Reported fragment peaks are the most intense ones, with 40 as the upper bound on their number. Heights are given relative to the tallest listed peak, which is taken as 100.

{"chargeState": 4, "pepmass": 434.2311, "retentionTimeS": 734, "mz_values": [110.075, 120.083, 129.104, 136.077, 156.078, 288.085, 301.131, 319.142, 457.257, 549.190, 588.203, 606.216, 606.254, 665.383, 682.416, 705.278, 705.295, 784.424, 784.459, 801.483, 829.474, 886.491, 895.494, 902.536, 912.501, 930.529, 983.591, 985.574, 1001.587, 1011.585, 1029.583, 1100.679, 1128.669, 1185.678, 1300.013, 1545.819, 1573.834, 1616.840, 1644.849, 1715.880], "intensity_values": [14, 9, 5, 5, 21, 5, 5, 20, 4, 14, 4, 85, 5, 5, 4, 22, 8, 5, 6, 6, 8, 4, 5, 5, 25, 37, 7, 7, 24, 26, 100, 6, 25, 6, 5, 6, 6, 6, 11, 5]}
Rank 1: KFLRHFTVVGDDYH
Probability correct: 90%
Formula: C81H116N22O21; Calculated monoisotopic mass: 1732.8685 Da; Error: +15.4 ppm; Intensity explained: 71%; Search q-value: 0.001; Protein: Voltage-gated hydrogen channel 1 (HVCN1, Q96D96); Location: 23-36; Neutral mass: 1732.895 Da; Order not fixed by the main ion series: K1-H5
Assigned peaks: imm(F) at 120.083, imm(Y) at 136.077, y1 at 156.078, y2-18 at 301.131, y2 at 319.142, b7-17^2 at 457.257, y4 at 549.190, y5-18 at 588.203, y5 at 606.216, b5-17 at 665.383, b5 at 682.416, y6 at 705.278, a6 at 801.483, b6 at 829.474, a7 at 902.536, b7 at 930.529, b8-18 at 1011.585, b8 at 1029.583, b9 at 1128.669, b10 at 1185.678

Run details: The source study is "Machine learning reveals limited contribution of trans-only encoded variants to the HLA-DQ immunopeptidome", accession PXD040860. The sample originates from Homo sapiens. Sample conditions: run type: fraction series; strain: IHW09084; material: HLA-homozygous B lymphoblastoid cells; medium: RPMI with 15% fetal bovine serum and sodium pyruvate; extract: HLA-DQ-bound peptides (SPVL3 antibody affinity eluate); fraction: RP-HPLC fraction 20. No protease step here; the peptides were measured undigested. MS/MS acquired on TripleTOF 5600.